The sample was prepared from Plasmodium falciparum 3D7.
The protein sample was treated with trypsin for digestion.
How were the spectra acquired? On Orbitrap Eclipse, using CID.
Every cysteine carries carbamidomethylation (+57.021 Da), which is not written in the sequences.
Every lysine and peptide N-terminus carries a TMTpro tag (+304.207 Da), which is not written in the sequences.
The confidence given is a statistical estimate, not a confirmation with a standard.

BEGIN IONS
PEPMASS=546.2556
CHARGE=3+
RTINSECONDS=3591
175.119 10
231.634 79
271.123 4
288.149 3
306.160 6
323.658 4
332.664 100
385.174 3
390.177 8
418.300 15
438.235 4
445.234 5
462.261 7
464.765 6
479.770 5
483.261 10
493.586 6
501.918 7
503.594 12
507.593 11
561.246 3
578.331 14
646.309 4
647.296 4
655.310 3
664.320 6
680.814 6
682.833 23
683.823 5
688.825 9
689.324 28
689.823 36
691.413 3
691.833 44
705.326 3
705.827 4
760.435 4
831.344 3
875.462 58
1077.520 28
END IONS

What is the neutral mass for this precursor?
Neutral mass: 1635.745 Da; formula: (m/z − 1.00728) × 3.

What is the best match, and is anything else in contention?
{"LCLS[Phospho]DSDMRR": "99%"}

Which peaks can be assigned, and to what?
y1 = 175.119 | y3 2+ = 231.634 | internal MR = 288.149 | y5-H2O 2+ = 323.658 | y5 2+ = 332.664 | y6 2+ = 390.177 | b1 = 418.300 | y3-NH3 = 445.234 | y3 = 462.261 | y9-H3PO4 2+ = 561.246 | b2 = 578.331 | y5-H2O = 646.309 | y5-NH3 = 647.296 | y5 = 664.320 | b9-H3PO4 2+ = 682.833 | b3 = 691.413 | b4-H3PO4 = 760.435 | b5-H3PO4 = 875.462 | b7-H3PO4 = 1077.520

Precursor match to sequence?
That is an error of +0.9 ppm, since the calculated m/z is 546.2551.

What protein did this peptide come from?
Uncharacterized protein (PF3D7_1307500, Q8IEP0), residues 53 to 62.

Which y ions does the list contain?
y1, y3, y5 and y6.